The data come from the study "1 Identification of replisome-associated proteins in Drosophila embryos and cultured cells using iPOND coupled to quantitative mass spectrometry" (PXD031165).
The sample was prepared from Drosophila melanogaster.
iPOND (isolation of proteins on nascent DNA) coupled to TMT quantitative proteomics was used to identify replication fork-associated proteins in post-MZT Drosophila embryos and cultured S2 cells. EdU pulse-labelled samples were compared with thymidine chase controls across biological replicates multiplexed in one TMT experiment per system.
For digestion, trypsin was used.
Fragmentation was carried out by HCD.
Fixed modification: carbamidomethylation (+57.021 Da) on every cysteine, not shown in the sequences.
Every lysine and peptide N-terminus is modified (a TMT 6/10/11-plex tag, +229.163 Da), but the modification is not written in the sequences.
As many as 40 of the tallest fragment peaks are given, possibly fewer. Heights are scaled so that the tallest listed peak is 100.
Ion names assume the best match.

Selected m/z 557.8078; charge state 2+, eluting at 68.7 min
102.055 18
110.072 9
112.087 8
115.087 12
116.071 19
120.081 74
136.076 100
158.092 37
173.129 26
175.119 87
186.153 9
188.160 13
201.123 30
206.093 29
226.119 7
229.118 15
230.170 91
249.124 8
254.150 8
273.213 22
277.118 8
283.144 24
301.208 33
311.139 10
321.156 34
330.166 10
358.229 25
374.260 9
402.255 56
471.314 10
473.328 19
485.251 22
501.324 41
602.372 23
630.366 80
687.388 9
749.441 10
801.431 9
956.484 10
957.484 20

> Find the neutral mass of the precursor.
1113.601 Da; that is (m/z − 1.00728) times 2.

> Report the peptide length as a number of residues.
Length: 7 residues.

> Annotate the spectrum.
175.119 → y_1
485.251 → y_3
301.208 → b_1
402.255 → b_2
501.324 → b_3
630.366 → b_4
158.092 → y_1-NH3
321.156 → y_2-NH3
273.213 → a_1
374.260 → a_2
473.328 → a_3
602.372 → a_4
173.129 → int TV-CO
201.123 → int TV
229.118 → int VE
249.124 → int EF-CO
277.118 → int EF
283.144 → int FY-CO
311.139 → int FY
330.166 → int TVE
102.055 → Imm-E
112.087 → Imm-R-NH3
120.081 → Imm-F
136.076 → Imm-Y
230.170 → tag ion

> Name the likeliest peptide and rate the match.
ATVEFYR
Match confidence: 99%
Next best: none

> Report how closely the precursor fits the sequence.
The calculated m/z is 557.8084, so the error is -1.0 ppm.